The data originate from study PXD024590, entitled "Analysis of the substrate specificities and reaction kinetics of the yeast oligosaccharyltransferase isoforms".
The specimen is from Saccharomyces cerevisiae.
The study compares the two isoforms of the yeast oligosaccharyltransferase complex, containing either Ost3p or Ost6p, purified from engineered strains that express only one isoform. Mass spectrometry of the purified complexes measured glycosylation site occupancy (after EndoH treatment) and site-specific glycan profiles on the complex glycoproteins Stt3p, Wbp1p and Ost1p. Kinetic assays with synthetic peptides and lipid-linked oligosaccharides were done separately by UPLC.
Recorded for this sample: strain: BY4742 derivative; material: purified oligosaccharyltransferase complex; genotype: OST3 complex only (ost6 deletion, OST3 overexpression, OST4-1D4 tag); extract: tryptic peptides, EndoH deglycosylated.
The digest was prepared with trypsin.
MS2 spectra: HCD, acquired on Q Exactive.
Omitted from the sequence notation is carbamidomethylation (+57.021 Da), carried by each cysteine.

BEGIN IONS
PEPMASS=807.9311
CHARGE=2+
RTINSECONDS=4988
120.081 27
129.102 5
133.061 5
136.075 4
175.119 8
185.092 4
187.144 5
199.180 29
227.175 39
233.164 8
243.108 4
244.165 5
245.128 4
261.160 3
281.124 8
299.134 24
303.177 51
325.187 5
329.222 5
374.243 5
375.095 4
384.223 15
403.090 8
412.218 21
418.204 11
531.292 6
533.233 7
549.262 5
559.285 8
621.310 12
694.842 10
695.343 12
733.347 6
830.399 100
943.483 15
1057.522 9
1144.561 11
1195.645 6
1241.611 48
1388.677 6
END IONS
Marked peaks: 175.12 [y1 +R], 303.18 [y2 +Q], 418.20 [y3 +D], 533.23 [y4 +D], 733.35 [y6 +SI], 830.40 [y7 +P], 943.48 [y8 +L], 1057.52 [y9 +N], 1144.56 [y10 +S], 1241.61 [y11 +P], 621.31 [y11 2+], 1388.68 [y12 +F], 694.84 [y12 2+], 227.18 [b2 +LL], 374.24 [b3 +F], 199.18 [a2], 185.09 [internal PS], 233.16 [internal LF-CO], 245.13 [internal FP], 261.16 [internal LF], 281.12 [internal PSN-H2O], 299.13 [internal PSN], 325.19 [internal NLP], 412.22 [internal PSNL], 120.08 [F immonium], 695.34 [y12 2+ iso1]
Likeliest peptide: LLFPSNLPSIDDQR
Confidence: high
Formula: C72H115N19O23
Mass error: +3.9 ppm
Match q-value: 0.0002
Protein's organism: Saccharomyces cerevisiae
Neutral mass: 1613.848 Da
Order taken from the database: S9-I10